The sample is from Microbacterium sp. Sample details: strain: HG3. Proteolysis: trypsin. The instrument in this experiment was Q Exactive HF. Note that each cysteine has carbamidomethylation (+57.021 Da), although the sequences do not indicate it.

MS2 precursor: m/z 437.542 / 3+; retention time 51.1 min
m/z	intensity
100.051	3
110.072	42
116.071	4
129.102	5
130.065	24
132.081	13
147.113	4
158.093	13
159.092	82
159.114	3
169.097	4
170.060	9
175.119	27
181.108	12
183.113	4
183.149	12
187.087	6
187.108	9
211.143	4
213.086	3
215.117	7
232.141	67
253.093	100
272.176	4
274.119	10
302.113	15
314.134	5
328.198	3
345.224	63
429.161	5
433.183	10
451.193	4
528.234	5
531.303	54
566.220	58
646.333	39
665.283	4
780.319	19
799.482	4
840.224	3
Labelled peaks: 253.09 (b2), 159.09 (Imm-W), 232.14 (y2), 345.22 (y3), 566.22 (b5), 531.30 (y4), 110.07 (Imm-H), 646.33 (y5), 175.12 (y1), 780.32 (b7), 302.11 (internal DW), 158.09 (y1-NH3), 274.12 (internal DW-CO), 433.18 (b4-H2O), 215.12 (y2-NH3), 429.16 (internal DPTD), 314.13 (internal DPT), 665.28 (b6), 451.19 (b4), 213.09 (internal DP), 328.20 (y3-NH3)
Matches:
* HDPTDVDWLGR (confidence 0.99)
Calculated monoisotopic mass: 1309.6051 Da | Bonds covered: 8 of 10